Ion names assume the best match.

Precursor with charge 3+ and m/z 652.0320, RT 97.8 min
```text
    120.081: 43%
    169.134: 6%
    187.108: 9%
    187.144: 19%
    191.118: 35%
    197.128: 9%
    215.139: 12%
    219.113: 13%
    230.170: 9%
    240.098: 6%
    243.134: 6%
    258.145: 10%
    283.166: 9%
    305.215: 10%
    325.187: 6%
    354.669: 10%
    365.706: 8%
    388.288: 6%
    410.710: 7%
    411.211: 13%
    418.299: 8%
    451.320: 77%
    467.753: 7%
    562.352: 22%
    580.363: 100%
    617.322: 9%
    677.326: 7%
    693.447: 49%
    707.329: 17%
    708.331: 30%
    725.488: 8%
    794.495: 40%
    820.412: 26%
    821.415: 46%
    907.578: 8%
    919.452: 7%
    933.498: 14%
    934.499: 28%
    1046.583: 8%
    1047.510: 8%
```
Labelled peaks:
y2 580.36
y1 451.32
y3 693.45
immonium F 120.08
y4 794.50
a2 191.12
y2-H2O 562.35
internal-LT-CO 187.14
b2 219.11
internal-LT 215.14
internal-SGL 258.15
intact tag 305.22
internal-LT-H2O 197.13
b10 1047.51
y5 907.58
b7 677.33
b9 919.45
internal-LE 243.13
Peptide call: AFSGLNSLEQLTLEK(+304.21) - almost certain, 99%
Modifications: a TMTpro tag on K15
Chemical formula: C81[13C]7H145N19[15N]2O28
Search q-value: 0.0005
From protein: Leucine rich repeat neuronal 6A, isoform CRA_a (Lingo1, A6J4R0)
Protein's organism: Rattus norvegicus

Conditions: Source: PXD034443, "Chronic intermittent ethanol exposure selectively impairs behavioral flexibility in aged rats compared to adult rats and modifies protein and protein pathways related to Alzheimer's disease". The sample comes from Rattus norvegicus. Sample details: material: hippocampus; time: young adult (8 weeks old at start); tmt mix: ethanol gavage and water gavage rats; fraction: 1. Peptides were generated by digestion with trypsin. Source instrument: Q Exactive HF.